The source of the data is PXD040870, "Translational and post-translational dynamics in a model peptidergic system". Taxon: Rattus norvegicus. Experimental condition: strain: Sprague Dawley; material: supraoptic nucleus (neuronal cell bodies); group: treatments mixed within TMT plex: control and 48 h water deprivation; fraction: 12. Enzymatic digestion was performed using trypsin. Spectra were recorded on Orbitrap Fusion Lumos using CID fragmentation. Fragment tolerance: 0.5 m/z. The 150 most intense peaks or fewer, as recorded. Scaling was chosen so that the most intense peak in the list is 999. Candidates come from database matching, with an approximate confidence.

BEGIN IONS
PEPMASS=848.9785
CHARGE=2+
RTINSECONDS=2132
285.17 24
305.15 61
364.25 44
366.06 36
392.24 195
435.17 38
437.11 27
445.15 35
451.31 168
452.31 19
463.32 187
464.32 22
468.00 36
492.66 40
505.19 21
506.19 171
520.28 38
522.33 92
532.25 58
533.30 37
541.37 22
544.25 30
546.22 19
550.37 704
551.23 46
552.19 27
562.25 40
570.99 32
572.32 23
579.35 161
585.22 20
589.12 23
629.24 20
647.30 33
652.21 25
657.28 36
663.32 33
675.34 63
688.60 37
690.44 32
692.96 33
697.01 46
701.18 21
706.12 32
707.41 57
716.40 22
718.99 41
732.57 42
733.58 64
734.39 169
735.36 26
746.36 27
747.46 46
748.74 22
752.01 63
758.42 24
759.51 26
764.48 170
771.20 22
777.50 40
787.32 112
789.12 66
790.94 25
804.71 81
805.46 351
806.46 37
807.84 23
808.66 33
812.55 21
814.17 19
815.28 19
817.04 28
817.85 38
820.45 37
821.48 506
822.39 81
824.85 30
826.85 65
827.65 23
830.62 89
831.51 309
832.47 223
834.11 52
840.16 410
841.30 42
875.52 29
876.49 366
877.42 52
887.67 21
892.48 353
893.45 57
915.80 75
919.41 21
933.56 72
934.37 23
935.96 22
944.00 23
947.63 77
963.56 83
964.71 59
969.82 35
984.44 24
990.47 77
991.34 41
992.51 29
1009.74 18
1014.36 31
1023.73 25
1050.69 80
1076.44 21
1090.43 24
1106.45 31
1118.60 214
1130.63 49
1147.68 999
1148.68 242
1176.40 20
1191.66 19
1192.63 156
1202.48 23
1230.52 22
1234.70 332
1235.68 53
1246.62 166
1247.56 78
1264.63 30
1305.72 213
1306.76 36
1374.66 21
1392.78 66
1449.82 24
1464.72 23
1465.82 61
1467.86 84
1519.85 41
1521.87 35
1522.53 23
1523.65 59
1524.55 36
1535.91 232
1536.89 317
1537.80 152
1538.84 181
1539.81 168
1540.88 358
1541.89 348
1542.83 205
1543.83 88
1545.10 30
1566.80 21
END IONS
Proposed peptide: (tmtpro)-SASPSAAGGQQK(tmtpro)
Match probability: 99%
Competing matches: n/a
Formula: C59[13C]14H123N17[15N]4O24 | Bonds covered: 11 of 11 | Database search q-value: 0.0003 | Species: Rattus norvegicus | Stretches of unproven order: none
Peak labels:
364.25,a1+
392.24,b1+
451.31,y1+
452.31,y1+ 13C
463.32,b2+
464.32,b2+ 13C
522.33,a3+
532.25,b3-H2O+
550.37,b3+
551.23,b3+ 13C
579.35,y2+
647.30,b4+
690.44,y3-NH3+
707.41,y3+
716.40,b5-H2O+
734.39,b5+
735.36,b5+ 13C
747.46,y4-NH3+
764.48,y4+
777.50,a6+
805.46,b6+
806.46,b6+ 13C
821.48,y5+
822.39,y5+ 13C
840.16,p-H2O++
875.52,y6-NH3+
876.49,b7+
877.42,b7+ 13C
892.48,y6+
893.45,y6+ 13C
933.56,b8+
934.37,b8+ 13C
963.56,y7+
964.71,y7+ 13C
990.47,b9+
991.34,b9+ 13C
1050.69,y8+
1118.60,b10+
1130.63,y9-NH3+
1147.68,y9+
1148.68,y9+ 13C
1234.70,y10+
1235.68,y10+ 13C
1246.62,b11+
1247.56,b11+ 13C
1305.72,y11+
1306.76,y11+ 13C